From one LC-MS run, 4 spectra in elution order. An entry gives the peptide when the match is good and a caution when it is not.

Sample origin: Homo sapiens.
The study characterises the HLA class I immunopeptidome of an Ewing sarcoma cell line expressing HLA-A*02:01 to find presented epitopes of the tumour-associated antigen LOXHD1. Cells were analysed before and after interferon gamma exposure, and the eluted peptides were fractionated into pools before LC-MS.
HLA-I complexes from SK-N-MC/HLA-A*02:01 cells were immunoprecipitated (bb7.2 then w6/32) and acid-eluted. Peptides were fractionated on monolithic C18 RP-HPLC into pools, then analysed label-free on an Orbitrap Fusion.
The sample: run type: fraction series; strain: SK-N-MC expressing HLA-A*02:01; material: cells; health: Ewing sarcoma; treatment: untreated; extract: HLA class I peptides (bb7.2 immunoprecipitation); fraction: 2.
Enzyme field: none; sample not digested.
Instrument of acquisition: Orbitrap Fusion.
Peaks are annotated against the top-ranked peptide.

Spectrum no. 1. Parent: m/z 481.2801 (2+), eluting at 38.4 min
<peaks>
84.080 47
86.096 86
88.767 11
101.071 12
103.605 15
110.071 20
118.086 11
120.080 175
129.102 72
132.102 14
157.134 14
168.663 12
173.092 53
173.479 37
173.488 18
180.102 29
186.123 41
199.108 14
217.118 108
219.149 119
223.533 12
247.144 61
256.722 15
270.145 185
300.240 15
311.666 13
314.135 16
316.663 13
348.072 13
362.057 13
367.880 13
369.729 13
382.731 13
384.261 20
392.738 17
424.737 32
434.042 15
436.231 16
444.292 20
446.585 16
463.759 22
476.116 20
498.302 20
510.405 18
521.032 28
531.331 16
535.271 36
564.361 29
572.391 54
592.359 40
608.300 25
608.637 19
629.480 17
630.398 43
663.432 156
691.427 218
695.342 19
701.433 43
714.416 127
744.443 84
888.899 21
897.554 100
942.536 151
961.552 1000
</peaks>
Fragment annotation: no assignments
Interpretation: no peptide assigned

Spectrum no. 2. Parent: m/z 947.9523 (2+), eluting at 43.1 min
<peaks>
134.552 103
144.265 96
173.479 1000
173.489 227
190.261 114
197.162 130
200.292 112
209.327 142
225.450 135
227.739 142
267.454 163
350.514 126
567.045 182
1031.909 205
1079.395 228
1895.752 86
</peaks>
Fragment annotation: no assignments
Interpretation: not identified

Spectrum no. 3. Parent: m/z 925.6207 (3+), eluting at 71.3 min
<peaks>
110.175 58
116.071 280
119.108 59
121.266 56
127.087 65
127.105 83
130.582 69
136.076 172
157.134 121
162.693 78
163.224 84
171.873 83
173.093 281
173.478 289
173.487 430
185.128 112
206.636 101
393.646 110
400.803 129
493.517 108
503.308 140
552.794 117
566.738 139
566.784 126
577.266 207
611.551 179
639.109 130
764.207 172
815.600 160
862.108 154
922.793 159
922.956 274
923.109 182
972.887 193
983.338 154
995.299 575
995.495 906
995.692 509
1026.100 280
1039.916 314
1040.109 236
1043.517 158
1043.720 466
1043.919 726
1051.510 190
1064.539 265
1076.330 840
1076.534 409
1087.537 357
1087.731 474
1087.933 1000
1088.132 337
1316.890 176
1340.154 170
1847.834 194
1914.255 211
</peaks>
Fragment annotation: no assignments
Interpretation: none found

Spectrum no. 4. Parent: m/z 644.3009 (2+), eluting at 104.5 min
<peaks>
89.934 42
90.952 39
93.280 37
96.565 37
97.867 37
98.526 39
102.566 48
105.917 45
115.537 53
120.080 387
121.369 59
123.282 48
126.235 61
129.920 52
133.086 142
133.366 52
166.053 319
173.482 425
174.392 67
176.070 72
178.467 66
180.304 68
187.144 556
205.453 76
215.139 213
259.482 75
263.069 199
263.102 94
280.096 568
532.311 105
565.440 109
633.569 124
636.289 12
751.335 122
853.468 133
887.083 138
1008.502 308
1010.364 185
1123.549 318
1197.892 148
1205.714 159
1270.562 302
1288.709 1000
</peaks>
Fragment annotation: no assignments
Interpretation: no confident match